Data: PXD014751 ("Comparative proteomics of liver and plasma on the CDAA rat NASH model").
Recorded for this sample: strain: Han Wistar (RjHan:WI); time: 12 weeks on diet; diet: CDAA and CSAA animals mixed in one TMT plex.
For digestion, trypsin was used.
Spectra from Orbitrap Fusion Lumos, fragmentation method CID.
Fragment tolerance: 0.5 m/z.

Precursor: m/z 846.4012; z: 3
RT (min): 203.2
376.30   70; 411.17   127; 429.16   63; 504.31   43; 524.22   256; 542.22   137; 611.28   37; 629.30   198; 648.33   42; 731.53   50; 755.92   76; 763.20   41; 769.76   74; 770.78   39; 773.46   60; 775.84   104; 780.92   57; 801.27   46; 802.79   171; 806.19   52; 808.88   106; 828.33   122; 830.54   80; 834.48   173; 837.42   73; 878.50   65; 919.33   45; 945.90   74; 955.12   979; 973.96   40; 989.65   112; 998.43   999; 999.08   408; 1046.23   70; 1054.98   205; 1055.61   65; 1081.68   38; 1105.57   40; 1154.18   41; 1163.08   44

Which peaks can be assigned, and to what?
ion	m/z
y(1)	376.30
y(2)	504.31
y(4)	648.33
y(6)	878.50
y(11)²⁺	755.92
y(14)²⁺	955.12
y(15)²⁺	998.43
y(16)²⁺	1054.98
y(17)²⁺	1105.57
y(18)²⁺	1163.08
y(18)³⁺	775.84
y(19)³⁺	808.88
b(4)	429.16
b(5)	542.22
b(6)	629.30
b(13)²⁺	780.92
b(14)²⁺	830.54
b(17)²⁺	973.96
b(19)²⁺	1081.68
y(15)-H2O²⁺	989.65
y(19)-H2O³⁺	802.79
b(4)-H2O	411.17
b(5)-H2O	524.22
b(6)-H2O	611.28

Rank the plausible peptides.
[+42.0106]-AVDTLSPDWDFDRVDDGSQK[+229.1629]
Posterior probability: 99%

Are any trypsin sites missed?
1: after R13.

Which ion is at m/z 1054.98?
The peak at m/z 1054.98 is the ion y(16)²⁺, which here means the last 16 residues (LSPDWDFDRVDDGSQK), charge 2+.